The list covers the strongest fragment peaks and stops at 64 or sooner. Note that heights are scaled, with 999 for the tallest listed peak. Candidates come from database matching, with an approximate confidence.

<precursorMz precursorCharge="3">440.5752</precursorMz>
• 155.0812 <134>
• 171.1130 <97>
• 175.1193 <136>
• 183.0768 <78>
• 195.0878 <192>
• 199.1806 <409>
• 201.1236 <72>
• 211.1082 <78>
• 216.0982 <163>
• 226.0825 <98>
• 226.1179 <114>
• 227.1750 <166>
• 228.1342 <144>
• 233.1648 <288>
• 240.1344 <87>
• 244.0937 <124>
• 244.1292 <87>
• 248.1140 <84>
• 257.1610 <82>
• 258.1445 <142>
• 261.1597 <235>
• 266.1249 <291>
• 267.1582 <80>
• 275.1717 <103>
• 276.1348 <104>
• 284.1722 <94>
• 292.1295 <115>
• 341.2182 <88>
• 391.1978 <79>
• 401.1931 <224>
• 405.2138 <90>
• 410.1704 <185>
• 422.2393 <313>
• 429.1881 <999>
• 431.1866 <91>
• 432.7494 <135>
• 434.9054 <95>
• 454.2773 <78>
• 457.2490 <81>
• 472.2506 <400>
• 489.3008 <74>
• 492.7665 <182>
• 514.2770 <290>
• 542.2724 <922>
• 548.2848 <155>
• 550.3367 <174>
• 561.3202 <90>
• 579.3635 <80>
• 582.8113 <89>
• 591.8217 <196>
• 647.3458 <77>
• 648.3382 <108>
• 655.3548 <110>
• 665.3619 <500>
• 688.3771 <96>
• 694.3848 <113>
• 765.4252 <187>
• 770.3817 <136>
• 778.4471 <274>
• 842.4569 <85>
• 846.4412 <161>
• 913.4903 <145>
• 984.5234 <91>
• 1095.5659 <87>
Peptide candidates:
- HGAYLLDKFQK (prob. 0.99)
Chemical formula: C62H94N16O16; Monoisotopic mass: 1318.7034 Da; Error: +0.3 ppm; Matched intensity: 56%; Cleavages seen: 8 of 10; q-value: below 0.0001; Source protein: Dihydrolipoyl dehydrogenase (lpdA, O66945); Protein's organism: Aquifex aeolicus; Neutral mass: 1318.704 Da; Order not fixed by the main ion series: H1-G2, Q10-K11
Peak labels:
• 155.0812 <134> (none)
• 171.1130 <97> (none)
• 175.1193 <136> (none)
• 183.0768 <78> (none)
• 195.0878 <192> (b2)
• 199.1806 <409> (internal-LL-CO)
• 201.1236 <72> (none)
• 211.1082 <78> (none)
• 216.0982 <163> (none)
• 226.0825 <98> (none)
• 226.1179 <114> (none)
• 227.1750 <166> (internal-LL)
• 228.1342 <144> (none)
• 233.1648 <288> (none)
• 240.1344 <87> (none)
• 244.0937 <124> (none)
• 244.1292 <87> (internal-DK)
• 248.1140 <84> (b3-H2O)
• 257.1610 <82> (y2-H2O)
• 258.1445 <142> (y2-NH3)
• 261.1597 <235> (none)
• 266.1249 <291> (b3)
• 267.1582 <80> (y4-NH3++)
• 275.1717 <103> (y2)
• 276.1348 <104> (internal-FQ)
• 284.1722 <94> (none)
• 292.1295 <115> (internal-GAY)
• 341.2182 <88> (none)
• 391.1978 <79> (internal-DKF)
• 401.1931 <224> (a4)
• 405.2138 <90> (y3-NH3)
• 410.1704 <185> (none)
• 422.2393 <313> (y3)
• 429.1881 <999> (b4)
• 431.1866 <91> (none)
• 432.7494 <135> (none)
• 434.9054 <95> (none)
• 454.2773 <78> (none)
• 457.2490 <81> (none)
• 472.2506 <400> (none)
• 489.3008 <74> (none)
• 492.7665 <182> (none)
• 514.2770 <290> (b9-H2O++)
• 542.2724 <922> (b5)
• 548.2848 <155> (none)
• 550.3367 <174> (y4)
• 561.3202 <90> (none)
• 579.3635 <80> (none)
• 582.8113 <89> (none)
• 591.8217 <196> (none)
• 647.3458 <77> (y5-H2O)
• 648.3382 <108> (y5-NH3)
• 655.3548 <110> (b6)
• 665.3619 <500> (y5)
• 688.3771 <96> (none)
• 694.3848 <113> (none)
• 765.4252 <187> (none)
• 770.3817 <136> (b7)
• 778.4471 <274> (y6)
• 842.4569 <85> (none)
• 846.4412 <161> (none)
• 913.4903 <145> (none)
• 984.5234 <91> (none)
• 1095.5659 <87> (none)

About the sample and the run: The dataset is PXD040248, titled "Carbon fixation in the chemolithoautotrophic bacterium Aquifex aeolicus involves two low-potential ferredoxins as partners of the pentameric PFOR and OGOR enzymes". Organism of origin: Aquifex aeolicus. Experimental condition: strain: VF5; material: cells; medium: SME mineral medium with H2/CO2 and thiosulfate; time: late exponential phase; extract: soluble fraction. The protease here was trypsin. How were the spectra acquired? On Q Exactive, using HCD.